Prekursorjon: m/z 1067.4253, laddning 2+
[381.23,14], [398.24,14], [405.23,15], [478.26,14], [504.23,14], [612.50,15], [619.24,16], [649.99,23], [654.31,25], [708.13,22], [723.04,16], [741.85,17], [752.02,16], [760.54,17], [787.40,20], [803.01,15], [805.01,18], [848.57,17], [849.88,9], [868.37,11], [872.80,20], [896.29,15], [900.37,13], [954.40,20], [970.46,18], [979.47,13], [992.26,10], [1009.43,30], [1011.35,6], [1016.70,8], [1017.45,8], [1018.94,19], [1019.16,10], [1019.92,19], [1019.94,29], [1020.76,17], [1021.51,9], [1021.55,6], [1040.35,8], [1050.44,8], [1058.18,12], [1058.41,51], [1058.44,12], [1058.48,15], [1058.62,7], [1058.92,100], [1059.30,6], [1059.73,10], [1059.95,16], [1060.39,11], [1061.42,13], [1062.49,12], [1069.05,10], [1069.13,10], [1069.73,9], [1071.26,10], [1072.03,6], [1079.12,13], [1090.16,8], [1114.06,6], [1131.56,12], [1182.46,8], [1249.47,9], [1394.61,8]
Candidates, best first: {"EEC[Carbamidomethyl]PRPMS[Phospho]IS[Phospho]PPDFSPK": "90%"}
Modifications: carbamidomethylation on C3, phosphorylation on S8 and phosphorylation on S10
Monoisotopic mass: 2132.8349 Da
Share of listed intensity explained: 24%
Bonds covered: 4 of 16
Neutral mass: 2132.836 Da
Residues the ladder does not order: E1-M7, S8-I9, P11-D13, F14-K17
Peaks accounted for: 478.26 [y4], 787.40 [y7], 954.40 [y8], 900.37 [b7], 1050.44 [y9-NH3], 1249.47 [b10-H3PO4], 1058.41 [precursor-H2O²⁺], 1058.92 [precursor-NH3²⁺]

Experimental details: Derived from Homo sapiens. Recorded for this sample: strain: HEK293T; material: cell lysate; extract: TiO2 phosphopeptide enrichment. The peptides come from proteins digested with trypsin.